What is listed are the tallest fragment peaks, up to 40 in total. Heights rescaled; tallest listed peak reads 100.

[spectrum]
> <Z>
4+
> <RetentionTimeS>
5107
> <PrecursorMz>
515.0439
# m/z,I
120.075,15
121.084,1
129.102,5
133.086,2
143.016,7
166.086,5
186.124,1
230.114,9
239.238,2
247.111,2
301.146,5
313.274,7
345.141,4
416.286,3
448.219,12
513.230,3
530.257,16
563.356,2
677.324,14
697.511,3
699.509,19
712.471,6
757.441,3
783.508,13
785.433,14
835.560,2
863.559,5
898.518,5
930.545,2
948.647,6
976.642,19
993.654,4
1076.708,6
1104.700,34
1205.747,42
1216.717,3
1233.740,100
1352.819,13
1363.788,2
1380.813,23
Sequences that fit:
1. IPRIRQVIQEFFGKDPN: probable, 90%
Monoisotopic mass: 2056.1218 Da
Precursor mass error: +12.0 ppm
Explained intensity: 72%
Protein: Heat shock 70 kDa protein 13 (HSPA13, P48723)
Location: 411-427
Protein's organism: Homo sapiens
Neutral mass: 2056.146 Da
Annotation:
230.11 y2
345.14 y3
530.26 y5
677.32 y6
863.56 b7
976.64 b8
1104.70 b9
1233.74 b10
1380.81 b11
513.23 y5-17
1216.72 b10-17
1363.79 b11-17
835.56 a7
948.65 a8
1076.71 a9
1205.75 a10
1352.82 a11
186.12 internal GK
448.22 internal FGKD

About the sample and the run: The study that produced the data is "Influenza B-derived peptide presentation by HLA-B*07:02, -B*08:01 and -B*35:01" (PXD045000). The sample is from Homo sapiens. Sample details: strain: C1R.B*35:01; material: B-lymphoblastoid cells; genotype: transfected with HLA-B*35:01; treatment: uninfected; extract: HLA class I peptides immunopurified with W6/32 antibody; fraction: pool 6. Data were acquired on peptides that had not been treated with a protease. Acquisition was done on Q Exactive.